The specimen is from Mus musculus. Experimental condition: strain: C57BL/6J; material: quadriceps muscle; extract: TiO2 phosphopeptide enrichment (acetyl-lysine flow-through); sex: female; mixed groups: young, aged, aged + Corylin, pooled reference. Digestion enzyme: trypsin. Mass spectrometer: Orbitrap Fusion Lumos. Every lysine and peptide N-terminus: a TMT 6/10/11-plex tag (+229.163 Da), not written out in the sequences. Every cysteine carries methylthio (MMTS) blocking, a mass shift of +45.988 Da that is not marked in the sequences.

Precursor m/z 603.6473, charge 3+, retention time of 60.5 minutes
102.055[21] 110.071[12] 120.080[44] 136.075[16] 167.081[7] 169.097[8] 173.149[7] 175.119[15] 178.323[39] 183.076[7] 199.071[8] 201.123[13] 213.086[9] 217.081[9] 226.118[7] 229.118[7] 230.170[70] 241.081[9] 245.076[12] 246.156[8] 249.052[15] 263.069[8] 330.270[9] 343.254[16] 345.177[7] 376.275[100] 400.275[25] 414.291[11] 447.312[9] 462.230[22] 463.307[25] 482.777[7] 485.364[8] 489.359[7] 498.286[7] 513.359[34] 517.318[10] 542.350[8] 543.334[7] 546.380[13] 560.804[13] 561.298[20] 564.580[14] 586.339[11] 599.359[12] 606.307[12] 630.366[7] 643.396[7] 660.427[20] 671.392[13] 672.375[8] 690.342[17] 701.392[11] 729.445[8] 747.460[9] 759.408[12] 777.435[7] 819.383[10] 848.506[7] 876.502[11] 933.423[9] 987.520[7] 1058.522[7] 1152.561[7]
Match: IGIFSENEEVTDRA (prob. 99%)
Error: +2.5 ppm | Bonds covered: 11 of 13 | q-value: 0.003 | From protein: Sarcoplasmic/endoplasmic reticulum calcium ATPase 1 (Atp2a1, Q8R429) | Location: 639-652 | Species: Mus musculus | Precursor neutral mass: 1807.920 Da | Cleavage: one end was not made by the enzyme
Peak assignments:
230.170  intact tag
120.080  imm(F)
513.359  b3
400.275  b2
462.230  y4
102.055  imm(E)
561.298  y5
660.427  b4
690.342  y6
343.254  b1
876.502  b6
819.383  y7
933.423  y8
747.460  b5
246.156  y2
485.364  a3
729.445  b5-18
848.506  a6